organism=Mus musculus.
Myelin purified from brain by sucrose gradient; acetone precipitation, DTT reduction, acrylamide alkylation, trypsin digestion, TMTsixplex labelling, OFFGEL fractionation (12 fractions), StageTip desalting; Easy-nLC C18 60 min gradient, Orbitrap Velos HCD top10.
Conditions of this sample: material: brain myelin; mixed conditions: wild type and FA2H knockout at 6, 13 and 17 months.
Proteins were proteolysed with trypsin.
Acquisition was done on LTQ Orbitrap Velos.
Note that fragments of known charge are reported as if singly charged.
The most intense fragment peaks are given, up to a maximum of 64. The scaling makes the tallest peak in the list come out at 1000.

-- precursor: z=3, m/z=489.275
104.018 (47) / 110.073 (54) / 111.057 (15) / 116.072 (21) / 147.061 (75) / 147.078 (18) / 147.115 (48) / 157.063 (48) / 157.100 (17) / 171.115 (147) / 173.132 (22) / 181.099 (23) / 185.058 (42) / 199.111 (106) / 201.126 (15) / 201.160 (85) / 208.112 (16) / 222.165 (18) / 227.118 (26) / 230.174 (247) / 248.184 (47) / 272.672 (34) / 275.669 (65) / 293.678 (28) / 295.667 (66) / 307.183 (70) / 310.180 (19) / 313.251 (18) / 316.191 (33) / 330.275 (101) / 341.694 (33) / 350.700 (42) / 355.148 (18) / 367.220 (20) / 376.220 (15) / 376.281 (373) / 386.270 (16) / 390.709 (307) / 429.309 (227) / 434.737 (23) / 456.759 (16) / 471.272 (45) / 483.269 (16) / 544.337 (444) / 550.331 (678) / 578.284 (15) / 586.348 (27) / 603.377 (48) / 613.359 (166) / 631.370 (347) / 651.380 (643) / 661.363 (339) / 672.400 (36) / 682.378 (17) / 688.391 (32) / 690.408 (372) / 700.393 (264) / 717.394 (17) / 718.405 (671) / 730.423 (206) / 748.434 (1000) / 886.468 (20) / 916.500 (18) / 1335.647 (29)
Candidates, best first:
1. K(tmt)ADSSPTC(pam)K(tmt)	0.90
2. (tmt)-KADSSPTC(pam)K(tmt)	0.05
These differ only in where the modification sits.
Modified residues: a TMT 6/10/11-plex tag on K1, propionamide on C8 and a TMT 6/10/11-plex tag on K9
Calculated monoisotopic mass: 1464.8012 Da
Matched intensity: 78%
Protein: FXYD domain-containing ion transport regulator (Fxyd7, Q6P8R9)
Observed mass: 1464.803 Da
Assigned peaks, taking the likeliest candidate: 376.281 (y1+), 550.331 (y2+), 275.669 (y2++), 651.380 (y3+), 748.434 (y4+), 429.309 (b2+), 544.337 (b3+), 272.672 (b3++), 631.370 (b4+), 316.191 (b4++), 718.405 (b5+), 916.500 (b7+), 730.423 (y4-H2O+), 613.359 (b4-H2O+), 307.183 (b4-H2O++), 700.393 (b5-H2O+), 350.700 (b5-H2O++), 330.275 (a1+), 603.377 (a4+), 690.408 (a5+), 171.115 (PT-CO internal), 181.099 (PT-H2O internal), 199.111 (PT internal), 230.174 (intact tag)